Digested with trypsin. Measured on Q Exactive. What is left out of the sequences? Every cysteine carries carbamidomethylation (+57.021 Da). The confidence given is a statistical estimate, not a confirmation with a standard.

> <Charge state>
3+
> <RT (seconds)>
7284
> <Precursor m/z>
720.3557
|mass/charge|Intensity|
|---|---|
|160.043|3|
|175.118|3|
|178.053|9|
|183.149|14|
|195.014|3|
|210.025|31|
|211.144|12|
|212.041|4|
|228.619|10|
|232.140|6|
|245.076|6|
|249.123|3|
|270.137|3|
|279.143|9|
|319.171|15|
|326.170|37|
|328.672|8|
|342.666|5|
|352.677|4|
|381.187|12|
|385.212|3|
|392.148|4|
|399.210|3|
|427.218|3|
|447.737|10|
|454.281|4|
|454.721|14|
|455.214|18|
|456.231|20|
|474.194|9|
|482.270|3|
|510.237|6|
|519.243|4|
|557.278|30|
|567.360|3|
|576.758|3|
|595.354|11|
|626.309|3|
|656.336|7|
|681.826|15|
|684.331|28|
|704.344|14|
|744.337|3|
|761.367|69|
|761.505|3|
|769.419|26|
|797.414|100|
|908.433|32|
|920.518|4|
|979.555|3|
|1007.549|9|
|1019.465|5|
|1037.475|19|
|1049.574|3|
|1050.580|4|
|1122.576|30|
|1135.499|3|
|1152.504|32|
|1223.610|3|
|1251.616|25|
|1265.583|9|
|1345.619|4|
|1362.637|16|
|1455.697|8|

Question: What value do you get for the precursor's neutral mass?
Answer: First m/z − 1.00728, then × 3: 2158.045 Da.

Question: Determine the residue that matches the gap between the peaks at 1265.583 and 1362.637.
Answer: With a residue mass of 97.053, proline (P) matches the gap of 97.054.

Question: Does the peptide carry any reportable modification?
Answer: Modifications to report: none.

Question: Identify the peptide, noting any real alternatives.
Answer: {"SDDRPIIPLDEFGFTHSGR": "99%"}

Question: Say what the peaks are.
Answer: y1 175.118, y2 232.140, y3 319.171, y4 456.231, y4++ 228.619, y5 557.278, y5++ 279.143, y6 704.344, y6++ 352.677, y7 761.367, y7++ 381.187, y8 908.433, y8++ 454.721, y9 1037.475, y9++ 519.243, y10 1152.504, y10++ 576.758, y11 1265.583, y12 1362.637, y12++ 681.826, b4 474.194, b6 684.331, b6++ 342.666, b7 797.414, b7++ 399.210, b8++ 447.737, b9 1007.549, b10 1122.576, b11 1251.616, b11++ 626.309, b13 1455.697, y5-H2O++ 270.137, y7-NH3 744.337, y9-H2O 1019.465, y9-H2O++ 510.237, y12-NH3 1345.619, a6 656.336, a7 769.419, a9 979.555, int. PI-CO 183.149, int. PI 211.144, int. DE 245.076, int. FT 249.123, int. PLD 326.170, int. PLDE 455.214, int. DRPI 482.270

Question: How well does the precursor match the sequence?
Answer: Calculated m/z 720.3554 implies an error of +0.4 ppm.

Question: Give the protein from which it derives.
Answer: Dbj|BAA84809.1 (MJC20.20, Q9FHX6), residues 32 to 50; number of other genes with the same peptide: 4.